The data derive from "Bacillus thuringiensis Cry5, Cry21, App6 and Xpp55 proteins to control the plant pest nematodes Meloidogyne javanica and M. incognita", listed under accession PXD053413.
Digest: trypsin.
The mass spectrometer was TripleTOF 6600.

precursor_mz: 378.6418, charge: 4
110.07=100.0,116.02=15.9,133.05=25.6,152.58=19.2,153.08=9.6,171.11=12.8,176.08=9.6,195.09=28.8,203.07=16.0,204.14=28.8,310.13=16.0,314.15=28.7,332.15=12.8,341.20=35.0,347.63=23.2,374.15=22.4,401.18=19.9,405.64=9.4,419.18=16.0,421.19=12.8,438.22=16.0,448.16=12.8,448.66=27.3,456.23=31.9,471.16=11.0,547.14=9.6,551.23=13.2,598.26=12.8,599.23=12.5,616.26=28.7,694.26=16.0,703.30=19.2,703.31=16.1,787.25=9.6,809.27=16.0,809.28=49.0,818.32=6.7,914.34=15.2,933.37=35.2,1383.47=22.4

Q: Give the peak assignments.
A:
204.14 → y2+ +GK
616.26 → y5+ +C(cam)DH
818.32 → y7+ +DS
332.15 → b3+ +HGH
419.18 → b4+ +S
347.63 → b6++ +C(cam)D
809.27 → b7+ +D
599.23 → y5-NH3+
401.18 → b4-H2O+
110.07 → H immonium

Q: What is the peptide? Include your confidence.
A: HGHSC(cam)DDSC(cam)DHGK
Reliability: 99%

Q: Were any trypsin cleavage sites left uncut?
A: No, none.

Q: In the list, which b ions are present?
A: b3, b4, b6 and b7.

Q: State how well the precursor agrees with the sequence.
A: The m/z calculates to 378.6401, so the error is +4.4 ppm.

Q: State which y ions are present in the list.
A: y2, y5 and y7.